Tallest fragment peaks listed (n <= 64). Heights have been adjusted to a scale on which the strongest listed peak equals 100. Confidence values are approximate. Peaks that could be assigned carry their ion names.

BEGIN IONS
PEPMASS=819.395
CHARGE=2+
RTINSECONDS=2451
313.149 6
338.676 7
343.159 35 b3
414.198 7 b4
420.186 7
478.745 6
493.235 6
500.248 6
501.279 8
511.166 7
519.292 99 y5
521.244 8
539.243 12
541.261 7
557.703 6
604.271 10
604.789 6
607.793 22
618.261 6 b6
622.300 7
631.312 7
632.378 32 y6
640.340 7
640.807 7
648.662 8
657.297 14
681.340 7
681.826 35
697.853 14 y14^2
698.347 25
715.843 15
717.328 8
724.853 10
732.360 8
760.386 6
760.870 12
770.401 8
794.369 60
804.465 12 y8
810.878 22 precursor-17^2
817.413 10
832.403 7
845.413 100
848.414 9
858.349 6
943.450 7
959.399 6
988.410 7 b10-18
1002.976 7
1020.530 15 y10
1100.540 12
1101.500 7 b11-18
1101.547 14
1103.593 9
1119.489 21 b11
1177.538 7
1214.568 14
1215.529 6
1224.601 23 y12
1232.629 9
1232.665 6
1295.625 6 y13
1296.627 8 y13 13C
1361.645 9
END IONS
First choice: DQVAGM(+15.99)SETALPGAFK
Confidence in the match: 90%
Modifications: oxidation on M6
Intensity explained: 34%
Bonds covered: 7 of 15
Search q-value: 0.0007
Protein: Myosin-9 (MYH9, P35579)
Species: Homo sapiens
Measured neutral mass: 1636.775 Da

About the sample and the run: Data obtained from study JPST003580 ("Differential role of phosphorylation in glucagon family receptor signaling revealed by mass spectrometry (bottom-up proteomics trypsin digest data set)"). The sample analysed here came from Homo sapiens. Experimental condition: strain: FreeStyle 293-F; material: cells; treatment: glucagon (1-29); dose: 1 µM; time: 10 min. Digestion was done with trypsin.